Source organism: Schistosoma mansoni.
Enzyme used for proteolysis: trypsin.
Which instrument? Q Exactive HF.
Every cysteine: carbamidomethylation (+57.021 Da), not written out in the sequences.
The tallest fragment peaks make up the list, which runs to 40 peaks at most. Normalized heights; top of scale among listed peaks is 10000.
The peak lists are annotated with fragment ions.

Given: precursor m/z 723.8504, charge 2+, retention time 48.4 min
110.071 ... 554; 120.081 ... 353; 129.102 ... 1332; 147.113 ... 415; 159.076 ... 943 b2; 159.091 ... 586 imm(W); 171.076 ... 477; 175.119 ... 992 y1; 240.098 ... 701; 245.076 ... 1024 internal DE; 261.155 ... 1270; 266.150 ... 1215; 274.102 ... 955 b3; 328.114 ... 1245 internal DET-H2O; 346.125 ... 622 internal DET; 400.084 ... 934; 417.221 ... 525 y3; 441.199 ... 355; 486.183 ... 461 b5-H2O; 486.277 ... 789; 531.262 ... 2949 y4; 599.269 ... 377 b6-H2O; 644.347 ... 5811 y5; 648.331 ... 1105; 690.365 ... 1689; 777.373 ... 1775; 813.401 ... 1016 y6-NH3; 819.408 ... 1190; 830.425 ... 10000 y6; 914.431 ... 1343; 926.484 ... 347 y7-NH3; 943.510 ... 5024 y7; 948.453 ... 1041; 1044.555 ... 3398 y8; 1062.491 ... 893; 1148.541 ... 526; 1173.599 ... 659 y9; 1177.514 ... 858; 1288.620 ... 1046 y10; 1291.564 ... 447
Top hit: SADETLWLNNQR, high
Mods: none
Molecular formula: C61H95N19O22
Theoretical neutral mass: 1445.6899 Da
Precursor error: -2.5 ppm
Explained intensity: 66%
Backbone bonds with an ion: 9 of 11